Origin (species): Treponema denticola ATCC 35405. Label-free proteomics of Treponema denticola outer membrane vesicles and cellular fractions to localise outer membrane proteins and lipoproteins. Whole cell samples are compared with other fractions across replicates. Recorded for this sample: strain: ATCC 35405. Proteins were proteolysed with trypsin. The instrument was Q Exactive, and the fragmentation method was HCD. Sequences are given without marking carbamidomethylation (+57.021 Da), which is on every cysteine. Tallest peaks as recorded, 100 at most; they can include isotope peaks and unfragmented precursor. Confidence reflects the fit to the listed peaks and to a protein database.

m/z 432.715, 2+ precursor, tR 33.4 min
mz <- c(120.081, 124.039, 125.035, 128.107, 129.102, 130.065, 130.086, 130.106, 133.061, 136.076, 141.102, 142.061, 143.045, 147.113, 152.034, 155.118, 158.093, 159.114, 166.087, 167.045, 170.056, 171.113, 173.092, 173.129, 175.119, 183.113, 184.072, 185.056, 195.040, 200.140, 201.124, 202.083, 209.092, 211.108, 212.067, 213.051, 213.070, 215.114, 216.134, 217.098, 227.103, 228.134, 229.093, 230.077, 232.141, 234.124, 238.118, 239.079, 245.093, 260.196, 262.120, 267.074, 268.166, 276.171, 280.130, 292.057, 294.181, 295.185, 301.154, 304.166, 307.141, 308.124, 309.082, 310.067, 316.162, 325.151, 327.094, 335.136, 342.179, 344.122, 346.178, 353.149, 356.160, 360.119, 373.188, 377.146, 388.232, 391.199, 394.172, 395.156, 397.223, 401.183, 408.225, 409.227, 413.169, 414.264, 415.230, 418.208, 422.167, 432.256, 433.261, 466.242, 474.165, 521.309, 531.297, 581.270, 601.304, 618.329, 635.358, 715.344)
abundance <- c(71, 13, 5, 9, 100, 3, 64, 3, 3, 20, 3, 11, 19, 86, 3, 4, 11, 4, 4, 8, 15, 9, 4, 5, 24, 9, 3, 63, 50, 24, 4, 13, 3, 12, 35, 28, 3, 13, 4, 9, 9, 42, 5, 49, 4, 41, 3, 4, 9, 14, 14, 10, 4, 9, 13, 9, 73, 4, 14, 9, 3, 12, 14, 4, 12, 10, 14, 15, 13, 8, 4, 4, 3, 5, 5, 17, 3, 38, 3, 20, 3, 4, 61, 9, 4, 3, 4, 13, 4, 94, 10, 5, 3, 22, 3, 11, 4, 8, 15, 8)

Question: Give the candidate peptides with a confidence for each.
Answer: DNNINFK (99%)

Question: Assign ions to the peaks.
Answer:
120.08  immonium F
129.10  y1-H2O
130.09  y1-NH3
130.11  y1-H2O M+1
147.11  y1
202.08  a2
212.07  b2-H2O
213.05  b2-NH3
213.07  b2-H2O M+1
230.08  b2
276.17  y2-H2O
294.18  y2
295.19  y2 M+1
327.09  b3-NH3
342.18  internal NNI
344.12  b3
391.20  y3-NH3
408.23  y3
409.23  y3 M+1
521.31  y4
618.33  y5-NH3
635.36  y5

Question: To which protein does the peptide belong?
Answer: Protochlamydia outer membrane protein domain-containing protein (TDE_0981, Q73P18), residues 76 to 82.

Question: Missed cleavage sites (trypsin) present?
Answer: No missed cleavages.